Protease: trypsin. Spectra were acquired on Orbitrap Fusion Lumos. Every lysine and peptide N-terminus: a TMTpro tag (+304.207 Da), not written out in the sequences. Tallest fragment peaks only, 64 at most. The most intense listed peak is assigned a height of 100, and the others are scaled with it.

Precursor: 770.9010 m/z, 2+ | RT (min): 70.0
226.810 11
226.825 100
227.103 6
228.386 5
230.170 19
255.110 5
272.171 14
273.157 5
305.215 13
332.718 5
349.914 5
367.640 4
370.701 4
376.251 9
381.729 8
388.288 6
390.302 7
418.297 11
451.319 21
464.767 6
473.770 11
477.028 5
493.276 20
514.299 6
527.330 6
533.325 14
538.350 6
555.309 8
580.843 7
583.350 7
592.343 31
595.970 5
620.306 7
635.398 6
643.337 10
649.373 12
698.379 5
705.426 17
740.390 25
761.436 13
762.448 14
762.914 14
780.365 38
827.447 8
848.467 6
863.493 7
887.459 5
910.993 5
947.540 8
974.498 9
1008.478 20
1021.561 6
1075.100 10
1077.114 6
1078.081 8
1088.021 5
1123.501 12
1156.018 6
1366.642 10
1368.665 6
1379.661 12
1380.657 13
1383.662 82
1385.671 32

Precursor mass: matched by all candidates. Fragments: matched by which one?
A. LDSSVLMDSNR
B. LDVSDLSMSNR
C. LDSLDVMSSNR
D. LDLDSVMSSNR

D

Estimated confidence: secure, 99%
Annotation:
305.215	whole tag
390.302	a1
418.297	b1
533.325	b2
761.436	b4
780.365	y7
848.467	b5
947.540	b6
1008.478	y9
1123.501	y10